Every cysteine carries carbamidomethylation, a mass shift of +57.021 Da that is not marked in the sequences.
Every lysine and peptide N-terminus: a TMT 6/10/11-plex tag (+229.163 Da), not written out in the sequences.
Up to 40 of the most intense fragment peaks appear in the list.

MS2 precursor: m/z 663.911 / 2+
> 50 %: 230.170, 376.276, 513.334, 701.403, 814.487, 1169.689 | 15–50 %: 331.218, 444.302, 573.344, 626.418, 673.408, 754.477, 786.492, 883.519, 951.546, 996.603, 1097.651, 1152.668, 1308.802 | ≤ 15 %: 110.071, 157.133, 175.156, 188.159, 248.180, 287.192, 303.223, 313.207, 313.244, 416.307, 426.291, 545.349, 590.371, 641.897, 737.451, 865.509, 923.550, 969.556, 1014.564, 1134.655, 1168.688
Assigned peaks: 376.28 is y1 +K, 513.33 is y2 +H, 626.42 is y3 +I, 754.48 is y4 +Q, 883.52 is y5 +E, 996.60 is y6 +I, 331.22 is b1 +T, 444.30 is b2 +I, 573.34 is b3 +E, 701.40 is b4 +Q, 814.49 is b5 +I, 951.55 is b6 +H, 737.45 is y4-NH3, 865.51 is y5-H2O, 426.29 is b2-H2O, 303.22 is a1, 416.31 is a2, 545.35 is a3, 673.41 is a4, 786.49 is a5, 923.55 is a6, 110.07 is immonium H, 230.17 is whole tag
Ranking: {"TIEQIHK": 0.99}
Molecular formula: C54[13C]8H105N13[15N]2O16
Monoisotopic mass: 1325.8073 Da
Matched intensity: 78%
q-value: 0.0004
Protein: Eukaryotic translation initiation factor 4 gamma 3 (Eif4g3, Q80XI3)
Stretches of unproven order: none

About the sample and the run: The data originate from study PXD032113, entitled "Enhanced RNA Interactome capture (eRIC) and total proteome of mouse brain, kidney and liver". Species sampled: Mus musculus. Sample conditions: strain: C57BL/6J; genotype: wild type. The proteins underwent trypsin digestion. The peptides were measured on Orbitrap Fusion Lumos.